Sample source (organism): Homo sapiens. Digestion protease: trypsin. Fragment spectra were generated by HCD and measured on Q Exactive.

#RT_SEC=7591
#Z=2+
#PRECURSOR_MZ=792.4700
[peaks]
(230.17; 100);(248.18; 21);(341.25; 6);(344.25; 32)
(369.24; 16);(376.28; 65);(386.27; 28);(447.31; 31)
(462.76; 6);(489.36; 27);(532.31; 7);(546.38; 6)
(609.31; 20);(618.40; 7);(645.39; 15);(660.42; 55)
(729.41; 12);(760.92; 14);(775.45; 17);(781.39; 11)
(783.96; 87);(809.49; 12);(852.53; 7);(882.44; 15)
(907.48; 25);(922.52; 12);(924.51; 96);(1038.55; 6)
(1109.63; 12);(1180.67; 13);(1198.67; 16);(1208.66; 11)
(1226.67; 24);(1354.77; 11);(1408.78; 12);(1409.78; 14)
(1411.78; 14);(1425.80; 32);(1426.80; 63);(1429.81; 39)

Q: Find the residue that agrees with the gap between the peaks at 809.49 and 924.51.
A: The peaks are 115.02 apart, matching aspartate (D) with residue mass 115.03.

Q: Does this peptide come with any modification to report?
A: Yes, this peptide has a TMT 6/10/11-plex tag on the N-terminus and a TMT 6/10/11-plex tag on K9.

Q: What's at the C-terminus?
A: K, lysine.

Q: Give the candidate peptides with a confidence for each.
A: [+229.1629]-RYIFDNVAK[+229.1629] (0.99)

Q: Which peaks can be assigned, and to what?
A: intact tag = 230.17; y1 = 376.28; b1 = 386.27; y2 = 447.31; b5^2 = 462.76; b2-NH3 = 532.31; y3 = 546.38; b3-NH3 = 645.39; y4 = 660.42; y5 = 775.45; p-NH3^2 = 783.96; b4 = 809.49; b5-NH3 = 907.48; y6 = 922.52; b5 = 924.51; b6 = 1038.55; a8 = 1180.67; y8 = 1198.67; b8 = 1208.66